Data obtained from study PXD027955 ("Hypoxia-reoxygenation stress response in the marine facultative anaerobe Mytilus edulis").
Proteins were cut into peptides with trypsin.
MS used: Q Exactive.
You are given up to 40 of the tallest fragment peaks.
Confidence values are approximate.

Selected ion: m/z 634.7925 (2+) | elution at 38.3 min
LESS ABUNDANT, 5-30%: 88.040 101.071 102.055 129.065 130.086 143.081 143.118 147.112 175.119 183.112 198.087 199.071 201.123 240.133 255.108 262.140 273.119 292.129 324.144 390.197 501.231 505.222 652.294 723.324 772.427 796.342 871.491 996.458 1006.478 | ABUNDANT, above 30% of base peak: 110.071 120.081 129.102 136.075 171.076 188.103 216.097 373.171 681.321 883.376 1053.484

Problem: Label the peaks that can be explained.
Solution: 88.040 immonium D; 101.071 immonium Q; 129.102 y1-H2O; 130.086 y1-NH3; 136.075 immonium Y; 147.112 y1; 183.112 int(LS-H2O); 188.103 a2; 198.087 b2-H2O; 199.071 b2-NH3; 201.123 int(LS); 216.097 b2; 255.108 b3-H2O; 262.140 y2; 273.119 b3; 292.129 int(YQ); 373.171 y3-NH3; 390.197 y3; 501.231 y4-NH3; 681.321 y5; 796.342 y6; 883.376 y7; 996.458 y8; 1053.484 y9

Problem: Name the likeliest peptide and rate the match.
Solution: NTGLSDYQQDK [almost certain]